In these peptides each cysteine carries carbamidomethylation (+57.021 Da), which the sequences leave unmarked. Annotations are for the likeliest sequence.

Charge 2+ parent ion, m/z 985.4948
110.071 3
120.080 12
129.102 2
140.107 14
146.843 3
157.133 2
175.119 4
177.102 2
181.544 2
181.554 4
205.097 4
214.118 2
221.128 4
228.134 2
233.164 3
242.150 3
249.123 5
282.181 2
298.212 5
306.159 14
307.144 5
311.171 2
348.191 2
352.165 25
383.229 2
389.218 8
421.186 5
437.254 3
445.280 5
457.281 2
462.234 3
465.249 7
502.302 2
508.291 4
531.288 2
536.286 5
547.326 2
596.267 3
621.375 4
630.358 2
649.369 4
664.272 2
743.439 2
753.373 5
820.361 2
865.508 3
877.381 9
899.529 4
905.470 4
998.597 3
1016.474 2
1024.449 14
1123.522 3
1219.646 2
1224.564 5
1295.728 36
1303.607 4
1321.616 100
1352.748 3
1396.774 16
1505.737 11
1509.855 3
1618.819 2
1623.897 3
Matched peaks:
y1 +R	175.119
y2 +M	306.159
y3 +D	421.186
y5 +QD	664.272
y7 +GV	820.361
y8 +G	877.381
y9 +F	1024.449
y10 +V	1123.522
y11 +T	1224.564
y12 +P	1321.616
y13 +K(prop)	1505.737
y13(2+)	753.373
y14 +I	1618.819
b2 +GF	205.097
b3 +F	352.165
b4 +I	465.249
b5 +K(prop)	649.369
y12-H2O	1303.607
a2	177.102
a4	437.254
a5	621.375
int. GGV	214.118
int. VQ	228.134
int. K(prop)P	282.181
int. IK(prop)	298.212
int. TVF	348.191
int. K(prop)PT	383.229
int. FIK(prop)	445.280
Imm-F	120.080
First choice: GFFIK(prop)PTVFGGVQDDMR (confidence 90%)
Theoretical neutral mass: 1968.9768 Da
Error: -0.9 ppm
Backbone bonds with an ion: 13 of 16
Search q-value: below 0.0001
From protein: Aldehyde dehydrogenase X, mitochondrial (ALDH1B1, P30837)
Location: 395-411
Taxon: Homo sapiens
Precursor neutral mass: 1968.975 Da

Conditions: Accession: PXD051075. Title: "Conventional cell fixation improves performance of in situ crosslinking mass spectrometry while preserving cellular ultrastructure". The study covers Escherichia coli and Homo sapiens. The sample: strain: A549; material: cells; treatment: no fixation; dose: 1 mM labeling reagent; time: 30 min labeling; medium: Ham's F-12K with 10% FBS. Digestion protease: trypsin. Note that the data were acquired on Orbitrap Eclipse with HCD fragmentation.